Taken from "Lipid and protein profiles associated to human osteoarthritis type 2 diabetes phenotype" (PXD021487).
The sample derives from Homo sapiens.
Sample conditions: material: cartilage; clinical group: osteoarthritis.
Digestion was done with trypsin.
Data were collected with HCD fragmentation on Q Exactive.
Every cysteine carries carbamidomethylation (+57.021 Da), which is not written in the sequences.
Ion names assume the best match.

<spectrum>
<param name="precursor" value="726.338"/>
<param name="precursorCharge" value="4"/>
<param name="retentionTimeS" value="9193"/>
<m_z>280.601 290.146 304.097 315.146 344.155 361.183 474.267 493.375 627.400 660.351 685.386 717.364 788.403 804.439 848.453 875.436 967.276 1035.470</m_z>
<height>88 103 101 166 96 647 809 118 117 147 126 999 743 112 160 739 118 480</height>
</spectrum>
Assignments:
ion	m/z
y2	290.146
int(WQ)	315.146
y3-NH3	344.155
y3	361.183
y4	474.267
y5	660.351
b7	685.386
y6	717.364
y7	788.403
b8	848.453
y8	875.436
y9	1035.470
Assignment: LATTGQLYLAWQAGM[Oxidation]DMCSAGWLADR
Confidence: 0.50
Other candidates: LATTGQLYLAWQAGMDM[Oxidation]CSAGWLADR, 0.40
Same sequence; the site is what is uncertain.
Taxon: Homo sapiens